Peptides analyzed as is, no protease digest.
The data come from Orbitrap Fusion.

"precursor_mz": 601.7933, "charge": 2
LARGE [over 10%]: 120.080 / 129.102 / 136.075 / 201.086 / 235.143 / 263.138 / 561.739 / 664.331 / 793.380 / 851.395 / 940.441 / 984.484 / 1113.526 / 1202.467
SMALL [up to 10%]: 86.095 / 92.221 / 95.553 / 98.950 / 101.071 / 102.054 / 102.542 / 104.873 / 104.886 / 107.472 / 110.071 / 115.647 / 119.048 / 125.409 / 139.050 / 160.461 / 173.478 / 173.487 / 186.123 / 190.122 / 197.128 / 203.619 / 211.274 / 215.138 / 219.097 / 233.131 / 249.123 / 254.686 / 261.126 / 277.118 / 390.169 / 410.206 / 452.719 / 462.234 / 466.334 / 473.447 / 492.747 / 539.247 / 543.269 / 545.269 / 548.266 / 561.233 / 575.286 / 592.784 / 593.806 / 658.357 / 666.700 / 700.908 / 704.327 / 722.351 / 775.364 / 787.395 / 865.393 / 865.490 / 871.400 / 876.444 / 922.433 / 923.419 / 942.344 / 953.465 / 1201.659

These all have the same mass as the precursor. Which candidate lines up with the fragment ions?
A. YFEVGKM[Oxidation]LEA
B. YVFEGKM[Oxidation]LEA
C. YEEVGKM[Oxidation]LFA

B, peptide YVFEGKM[Oxidation]LEA.

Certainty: 99%
Fragment matches:
- y2, 219.097
- y6, 664.331
- y7, 793.380
- y8, 940.441
- b2, 263.138
- b3, 410.206
- b4, 539.247
- b7, 871.400
- b8, 984.484
- b8^2, 492.747
- b9, 1113.526
- y2-H2O, 201.086
- y7-H2O, 775.364
- y8-CH4SO, 876.444
- y8-H2O, 922.433
- y8-NH3, 923.419
- b9-H2O^2, 548.266
- a2, 235.143
- p-H2O^2, 592.784
- internal GK, 186.123
- internal M[Oxidation]L-CO, 233.131
- internal FE-CO, 249.123
- internal M[Oxidation]L, 261.126
- internal FE, 277.118
- internal M[Oxidation]LE, 390.169
- internal FEGK, 462.234
- immonium L/I, 86.095
- immonium E, 102.054
- immonium F, 120.080
- immonium Y, 136.075